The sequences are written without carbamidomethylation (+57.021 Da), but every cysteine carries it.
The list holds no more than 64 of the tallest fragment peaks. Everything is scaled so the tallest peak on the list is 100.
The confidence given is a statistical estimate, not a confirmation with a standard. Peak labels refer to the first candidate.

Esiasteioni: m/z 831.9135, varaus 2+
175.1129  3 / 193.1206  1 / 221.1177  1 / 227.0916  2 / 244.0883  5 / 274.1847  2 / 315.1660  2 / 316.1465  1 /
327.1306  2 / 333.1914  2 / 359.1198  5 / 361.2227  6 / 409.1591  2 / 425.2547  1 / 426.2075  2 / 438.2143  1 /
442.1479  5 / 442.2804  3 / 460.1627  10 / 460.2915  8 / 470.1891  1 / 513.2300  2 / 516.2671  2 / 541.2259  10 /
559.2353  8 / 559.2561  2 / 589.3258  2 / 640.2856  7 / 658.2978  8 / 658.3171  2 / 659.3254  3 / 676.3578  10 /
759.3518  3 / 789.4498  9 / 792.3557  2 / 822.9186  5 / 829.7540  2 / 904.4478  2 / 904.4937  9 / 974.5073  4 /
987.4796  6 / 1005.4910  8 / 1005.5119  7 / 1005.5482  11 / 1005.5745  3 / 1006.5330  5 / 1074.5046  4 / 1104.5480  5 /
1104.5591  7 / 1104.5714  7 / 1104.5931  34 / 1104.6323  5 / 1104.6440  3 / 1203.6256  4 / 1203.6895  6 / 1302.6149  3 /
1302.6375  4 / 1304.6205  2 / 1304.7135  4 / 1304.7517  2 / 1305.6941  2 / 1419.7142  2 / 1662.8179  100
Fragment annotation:
  1662.8179 precursor
  1104.5931 y10
  541.2259 b6-18
  676.3578 y6
  460.1627 b5
  789.4498 y7
  460.2915 y4
  559.2353 b6
  658.2978 b7
  640.2856 b7-18
  1005.5119 y9
  987.4796 b10
  361.2227 y3
  359.1198 b4
  822.9186 precursor-18^2
  244.0883 b3
  1074.5046 b11
  1304.7135 y12
  759.3518 b8
  1302.6149 b13
  442.2804 y4-18
  659.3254 y6-17
  589.3258 y5
  1419.7142 y13
  274.1847 y2
Assignment: DGADTVVTDLSEVSVR
Confidence: very strong, 99%
PTMs: none
Formula: C68H115N19O29
Precursor mass error: +1.0 ppm
Share of listed intensity explained: 67%
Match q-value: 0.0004

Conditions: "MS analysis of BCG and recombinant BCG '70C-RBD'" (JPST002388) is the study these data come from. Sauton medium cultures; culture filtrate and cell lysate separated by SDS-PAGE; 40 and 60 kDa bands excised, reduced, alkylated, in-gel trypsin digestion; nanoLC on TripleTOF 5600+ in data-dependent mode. Recorded for this sample: organism: Mycobacterium bovis BCG; medium: Sauton medium; extract: SDS-PAGE gel band, in-gel trypsin digest. The sample was digested using trypsin. Instrument | TripleTOF 5600.